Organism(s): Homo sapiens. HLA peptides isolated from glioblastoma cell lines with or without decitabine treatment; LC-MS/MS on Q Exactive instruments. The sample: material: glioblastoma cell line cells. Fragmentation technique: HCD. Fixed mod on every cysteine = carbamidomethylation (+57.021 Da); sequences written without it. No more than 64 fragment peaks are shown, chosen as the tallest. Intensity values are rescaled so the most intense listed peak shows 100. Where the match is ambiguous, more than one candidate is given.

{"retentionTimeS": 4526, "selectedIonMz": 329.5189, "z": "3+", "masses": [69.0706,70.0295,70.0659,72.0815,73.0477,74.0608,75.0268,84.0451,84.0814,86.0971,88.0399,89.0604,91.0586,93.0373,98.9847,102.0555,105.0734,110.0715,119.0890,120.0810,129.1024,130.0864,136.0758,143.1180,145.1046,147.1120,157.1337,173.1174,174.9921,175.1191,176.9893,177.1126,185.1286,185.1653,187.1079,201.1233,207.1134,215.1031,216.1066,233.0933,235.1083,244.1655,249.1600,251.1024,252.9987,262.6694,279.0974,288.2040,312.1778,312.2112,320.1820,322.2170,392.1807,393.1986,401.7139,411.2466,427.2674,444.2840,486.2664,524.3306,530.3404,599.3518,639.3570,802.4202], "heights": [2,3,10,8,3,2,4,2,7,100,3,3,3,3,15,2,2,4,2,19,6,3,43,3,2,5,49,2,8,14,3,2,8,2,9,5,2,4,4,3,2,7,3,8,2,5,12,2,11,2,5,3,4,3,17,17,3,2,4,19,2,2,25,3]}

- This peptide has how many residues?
  8 residues long.

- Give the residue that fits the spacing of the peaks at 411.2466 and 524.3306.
  Between the peaks lies a gap of 113.0840, matching leucine or isoleucine (L/I), for which the residue mass is 113.0841.

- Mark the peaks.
  175.1191 [y1 +R]; 312.1778 [y2 +H]; 411.2466 [y3 +V]; 524.3306 [y4 +I]; 262.6694 [y4^2]; 639.3570 [y5 +D]; 320.1820 [y5^2]; 802.4202 [y6 +Y]; 401.7139 [y6^2]; 185.1286 [b2 +AI]; 393.1986 [y6-NH3^2]; 157.1337 [a2]; 251.1024 [internal YD-CO]; 279.0974 [internal YD]; 392.1807 [internal IYD]; 72.0815 [Imm-V]; 86.0971 [Imm-L/I]; 88.0399 [Imm-D]; 110.0715 [Imm-H]; 136.0758 [Imm-Y]

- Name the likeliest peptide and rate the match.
  AIYDIVHR
Match confidence: 99%

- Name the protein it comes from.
  Dermatan-sulfate epimerase (DSE, Q9UL01), residues 426 to 433.

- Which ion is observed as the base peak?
  Peak at m/z 86.0971, assigned Imm-L/I: the immonium ion of leucine or isoleucine.

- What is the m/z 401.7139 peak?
  The annotation at m/z 401.7139 is y6^2, which stands for the last 6 residues (YDIVHR), charge 2+.

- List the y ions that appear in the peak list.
  y1, y2, y3, y4, y5 and y6.